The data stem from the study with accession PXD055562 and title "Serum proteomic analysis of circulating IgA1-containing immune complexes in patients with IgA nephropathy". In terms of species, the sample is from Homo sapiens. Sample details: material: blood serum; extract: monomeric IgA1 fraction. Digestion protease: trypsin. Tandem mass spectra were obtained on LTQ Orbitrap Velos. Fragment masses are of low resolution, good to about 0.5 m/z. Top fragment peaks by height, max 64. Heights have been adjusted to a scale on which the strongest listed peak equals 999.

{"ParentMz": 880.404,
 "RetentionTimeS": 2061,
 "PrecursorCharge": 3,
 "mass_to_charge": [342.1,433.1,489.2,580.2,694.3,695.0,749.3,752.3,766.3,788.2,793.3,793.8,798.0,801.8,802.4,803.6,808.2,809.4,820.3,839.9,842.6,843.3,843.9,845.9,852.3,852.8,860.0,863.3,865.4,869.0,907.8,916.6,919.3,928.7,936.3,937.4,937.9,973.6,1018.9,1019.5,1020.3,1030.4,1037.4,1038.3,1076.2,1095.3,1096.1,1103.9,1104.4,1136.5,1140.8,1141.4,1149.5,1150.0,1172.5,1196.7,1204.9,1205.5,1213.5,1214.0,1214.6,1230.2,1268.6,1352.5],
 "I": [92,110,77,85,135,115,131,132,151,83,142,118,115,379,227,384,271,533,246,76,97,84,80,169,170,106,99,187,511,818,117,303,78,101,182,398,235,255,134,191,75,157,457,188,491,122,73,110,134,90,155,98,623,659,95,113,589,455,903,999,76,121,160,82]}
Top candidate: NVQFNYPHTSVTDVTQNNFHNY (near certain)
Modifications: none
Formula: C117H163N33O38
Bonds covered: 16 of 21
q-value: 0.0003
Protein: Inter-alpha-trypsin inhibitor heavy chain H2 (ITIH2, P19823)
Organism: Homo sapiens
Peptide ends: one end was not made by the enzyme
Ions assigned: 433.1 is y3, 580.2 is y4, 694.3 is y5, 808.2 is y6, 936.3 is y7, 1037.4 is y8, 1136.5 is y9, 1352.5 is y11, 937.4 is y16²⁺, 1018.9 is y17²⁺, 1076.2 is y18²⁺, 1150.0 is y19²⁺, 1214.0 is y20²⁺, 809.4 is y20³⁺, 842.6 is y21³⁺, 342.1 is b3, 489.2 is b4, 766.3 is b6, 863.3 is b7, 752.3 is b13²⁺, 801.8 is b14²⁺, 852.3 is b15²⁺, 916.6 is b16²⁺, 973.6 is b17²⁺, 1030.4 is b18²⁺, 1104.4 is b19²⁺, 1172.5 is b20²⁺, 919.3 is y7-NH3, 749.3 is b6-NH3, 820.3 is y14²⁺ or b21³⁺, 1038.3 is y8 iso1